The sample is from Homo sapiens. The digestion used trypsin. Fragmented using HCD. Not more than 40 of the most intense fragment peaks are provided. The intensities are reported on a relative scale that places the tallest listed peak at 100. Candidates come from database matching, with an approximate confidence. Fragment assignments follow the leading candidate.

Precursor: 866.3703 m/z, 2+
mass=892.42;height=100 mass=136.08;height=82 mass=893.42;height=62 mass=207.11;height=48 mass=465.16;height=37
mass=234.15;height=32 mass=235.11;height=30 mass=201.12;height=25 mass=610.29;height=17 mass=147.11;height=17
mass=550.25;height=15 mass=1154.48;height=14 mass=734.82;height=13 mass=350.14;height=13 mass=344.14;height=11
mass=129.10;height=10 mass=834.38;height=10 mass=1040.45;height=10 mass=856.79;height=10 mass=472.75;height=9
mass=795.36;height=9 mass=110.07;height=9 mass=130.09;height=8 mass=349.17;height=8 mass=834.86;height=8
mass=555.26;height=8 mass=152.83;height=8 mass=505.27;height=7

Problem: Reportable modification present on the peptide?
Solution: Yes, the peptide bears oxidation on M7.

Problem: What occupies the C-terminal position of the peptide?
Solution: Lysine (K).

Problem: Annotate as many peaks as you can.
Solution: y1 +K = 147.11 | y2 +S = 234.15 | y3 +D = 349.17 | y5 +NF = 610.29 | y7 +GQ = 795.36 | y8 +P = 892.42 | y10 +DM(ox) = 1154.48 | b2 +YA = 235.11 | b3 +D = 350.14 | b4 +D = 465.16 | y1-H2O = 129.10 | y1-NH3 = 130.09 | a2 = 207.11 | int DDI = 344.14 | imm(Y) = 136.08

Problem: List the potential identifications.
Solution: YADDIDM(ox)PGQNFDSK (very strong)

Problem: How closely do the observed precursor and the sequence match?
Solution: A theoretical m/z of 866.3620 puts the error at +9.6 ppm.

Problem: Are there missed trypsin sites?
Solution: No missed cleavages.

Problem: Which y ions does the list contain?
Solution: y1, y2, y3, y5, y7, y8 and y10.

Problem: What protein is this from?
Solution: Pre-mRNA-splicing factor SLU7 (SLU7, O95391), residues 243 to 257.